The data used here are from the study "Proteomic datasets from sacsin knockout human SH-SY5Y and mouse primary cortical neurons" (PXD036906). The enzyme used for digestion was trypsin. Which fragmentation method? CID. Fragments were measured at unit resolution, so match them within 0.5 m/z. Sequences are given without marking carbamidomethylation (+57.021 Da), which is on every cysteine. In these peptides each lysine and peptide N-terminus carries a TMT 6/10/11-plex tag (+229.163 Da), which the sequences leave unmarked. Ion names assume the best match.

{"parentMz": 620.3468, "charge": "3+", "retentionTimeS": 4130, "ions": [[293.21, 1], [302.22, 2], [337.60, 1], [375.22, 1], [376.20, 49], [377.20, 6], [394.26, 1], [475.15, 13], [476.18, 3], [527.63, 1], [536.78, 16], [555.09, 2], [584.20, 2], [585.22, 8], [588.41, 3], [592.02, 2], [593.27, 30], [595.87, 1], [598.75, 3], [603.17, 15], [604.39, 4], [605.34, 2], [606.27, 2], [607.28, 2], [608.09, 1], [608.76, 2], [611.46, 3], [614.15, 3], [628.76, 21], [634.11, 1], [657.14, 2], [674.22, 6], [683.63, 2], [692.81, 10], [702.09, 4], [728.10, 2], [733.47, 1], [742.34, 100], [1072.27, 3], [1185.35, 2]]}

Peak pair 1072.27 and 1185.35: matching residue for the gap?
The two peaks differ by 113.08; this matches leucine or isoleucine (L/I), residue mass 113.08.

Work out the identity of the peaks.
* 376.20 = y1
* 475.15 = y2
* 603.17 = y3
* 674.22 = y4
* 702.09 = b4
* 1072.27 = b8
* 536.78 = b8^2+
* 1185.35 = b9
* 593.27 = b9^2+
* 628.76 = b10^2+
* 692.81 = b11^2+
* 742.34 = b12^2+
* 585.22 = y3-18
* 555.09 = b3-18
* 614.15 = prec-18^3+
* 377.20 = y1 13C
* 476.18 = y2 13C

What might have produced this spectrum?
1. QSQEPSDALAQVK, firm

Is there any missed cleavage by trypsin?
None were missed.

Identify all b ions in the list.
b4, b8, b9, b10, b11 and b12.